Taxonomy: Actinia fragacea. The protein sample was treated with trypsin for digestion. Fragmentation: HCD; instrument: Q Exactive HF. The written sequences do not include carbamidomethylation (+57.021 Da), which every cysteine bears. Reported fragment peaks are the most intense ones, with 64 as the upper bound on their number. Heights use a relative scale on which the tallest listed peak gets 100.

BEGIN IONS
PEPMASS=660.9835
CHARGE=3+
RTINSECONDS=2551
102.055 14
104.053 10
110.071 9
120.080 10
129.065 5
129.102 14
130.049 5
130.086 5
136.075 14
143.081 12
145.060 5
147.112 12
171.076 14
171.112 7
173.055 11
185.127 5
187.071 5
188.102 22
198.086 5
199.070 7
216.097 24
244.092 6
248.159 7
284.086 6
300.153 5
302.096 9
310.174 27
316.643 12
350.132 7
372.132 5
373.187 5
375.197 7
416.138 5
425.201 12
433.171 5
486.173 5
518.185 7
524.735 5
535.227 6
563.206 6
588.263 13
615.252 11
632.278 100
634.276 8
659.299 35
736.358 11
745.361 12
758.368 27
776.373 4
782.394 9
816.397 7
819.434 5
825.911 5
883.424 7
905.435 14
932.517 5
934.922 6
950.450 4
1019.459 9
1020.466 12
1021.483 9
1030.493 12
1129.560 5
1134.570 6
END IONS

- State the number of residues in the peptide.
  Residues: 18.

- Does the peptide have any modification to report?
  None.

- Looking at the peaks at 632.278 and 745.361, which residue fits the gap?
  The peaks are 113.083 apart, matching leucine or isoleucine (L/I) with residue mass 113.084.

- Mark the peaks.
  y5 (632.28); b2 (216.10); y3^2 (188.10); y1-18 (129.10); y1 (147.11); y5^2 (316.64); y6 (745.36); y9 (1030.49); y5-17 (615.25); H immonium (110.07); y14^2 (782.39); int. VA (171.11); y7 (816.40); b2-17 (199.07); y3 (375.20); y16^2 (883.42); y4 (535.23); y10 (1129.56); y1-17 (130.09); y6^2 (373.19); int. AI (185.13); y15^2 (825.91); int. PCNN (486.17); b10-18^2 (524.74); int. PCN (372.13); b2-18 (198.09)

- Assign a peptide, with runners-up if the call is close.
  - NTDSPLSHVDVAIPCNNK: very high